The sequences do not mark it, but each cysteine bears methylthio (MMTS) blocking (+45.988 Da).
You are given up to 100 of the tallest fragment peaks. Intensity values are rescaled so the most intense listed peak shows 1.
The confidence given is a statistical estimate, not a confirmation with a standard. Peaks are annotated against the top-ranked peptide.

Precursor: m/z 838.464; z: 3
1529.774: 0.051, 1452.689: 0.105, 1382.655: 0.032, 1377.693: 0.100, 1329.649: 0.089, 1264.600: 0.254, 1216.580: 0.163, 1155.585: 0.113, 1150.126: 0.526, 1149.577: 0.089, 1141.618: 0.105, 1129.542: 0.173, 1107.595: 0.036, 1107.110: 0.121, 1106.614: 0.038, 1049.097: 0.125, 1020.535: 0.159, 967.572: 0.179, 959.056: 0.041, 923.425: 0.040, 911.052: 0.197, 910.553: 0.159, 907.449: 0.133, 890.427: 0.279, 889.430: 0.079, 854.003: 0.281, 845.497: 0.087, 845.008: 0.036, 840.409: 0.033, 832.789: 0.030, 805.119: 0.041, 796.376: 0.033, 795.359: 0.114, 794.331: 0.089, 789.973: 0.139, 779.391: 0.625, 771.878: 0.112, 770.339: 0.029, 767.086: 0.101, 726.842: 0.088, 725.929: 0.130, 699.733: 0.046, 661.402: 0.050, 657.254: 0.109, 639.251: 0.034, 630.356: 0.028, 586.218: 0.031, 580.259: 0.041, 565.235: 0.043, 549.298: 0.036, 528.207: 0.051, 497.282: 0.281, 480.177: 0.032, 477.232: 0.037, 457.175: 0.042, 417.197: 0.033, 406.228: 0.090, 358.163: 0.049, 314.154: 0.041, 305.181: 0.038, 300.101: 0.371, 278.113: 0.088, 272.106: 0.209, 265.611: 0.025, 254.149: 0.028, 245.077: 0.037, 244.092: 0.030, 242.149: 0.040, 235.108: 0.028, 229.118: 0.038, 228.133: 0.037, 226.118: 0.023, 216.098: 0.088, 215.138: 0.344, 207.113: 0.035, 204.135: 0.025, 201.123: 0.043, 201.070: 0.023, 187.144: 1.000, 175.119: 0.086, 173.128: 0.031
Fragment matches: none made
Sequence: unknown

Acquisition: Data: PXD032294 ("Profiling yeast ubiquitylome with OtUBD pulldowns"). The material is from Saccharomyces cerevisiae. The sample: material: whole cell lysate, affinity pulldown eluate; medium: YPD; time: mid-exponential phase. Peptides were produced with trypsin as the protease. Spectra from Q Exactive.